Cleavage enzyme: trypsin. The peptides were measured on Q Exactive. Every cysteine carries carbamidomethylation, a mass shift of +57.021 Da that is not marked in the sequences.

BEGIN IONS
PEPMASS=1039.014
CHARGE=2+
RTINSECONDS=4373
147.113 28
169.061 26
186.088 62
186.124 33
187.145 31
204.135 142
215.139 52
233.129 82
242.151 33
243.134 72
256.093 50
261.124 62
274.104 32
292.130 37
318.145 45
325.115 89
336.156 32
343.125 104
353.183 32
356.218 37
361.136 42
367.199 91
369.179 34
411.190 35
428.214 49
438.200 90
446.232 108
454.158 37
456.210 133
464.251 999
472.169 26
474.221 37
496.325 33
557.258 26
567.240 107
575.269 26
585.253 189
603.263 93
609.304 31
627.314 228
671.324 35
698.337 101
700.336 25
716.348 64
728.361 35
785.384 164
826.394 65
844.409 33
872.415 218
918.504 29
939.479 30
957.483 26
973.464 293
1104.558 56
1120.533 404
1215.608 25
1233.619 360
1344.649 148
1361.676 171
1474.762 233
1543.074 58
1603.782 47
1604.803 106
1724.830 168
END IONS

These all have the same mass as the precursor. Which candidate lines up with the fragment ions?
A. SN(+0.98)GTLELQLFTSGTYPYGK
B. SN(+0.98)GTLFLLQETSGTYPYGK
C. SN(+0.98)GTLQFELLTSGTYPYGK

A

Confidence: very likely, 95%
Annotation: {"y1": 147.113, "y2-18": 186.124, "int. TL-28": 187.145, "y2": 204.135, "int. TL": 215.139, "int. YP-28": 233.129, "int. LQ": 242.151, "int. LE": 243.134, "int. N(+0.98)GT-18": 256.093, "int. YP": 261.124, "int. N(+0.98)GT": 274.104, "int. PYG": 318.145, "int. FTS": 336.156, "b4-18": 343.125, "int. LEL": 356.218, "b4": 361.136, "y3": 367.199, "b5-18": 456.210, "y4": 464.251, "b5": 474.221, "a6": 575.269, "b6-18": 585.253, "b6": 603.263, "y5": 627.314, "b7-18": 698.337, "b7": 716.348, "y6": 728.361, "y7": 785.384, "b8-18": 826.394, "b8": 844.409, "y8": 872.415, "b9-18": 939.479, "b9": 957.483, "y9": 973.464, "b10": 1104.558, "y10": 1120.533, "y11-18": 1215.608, "y11": 1233.619, "y12-17": 1344.649, "y12": 1361.676, "y13": 1474.762}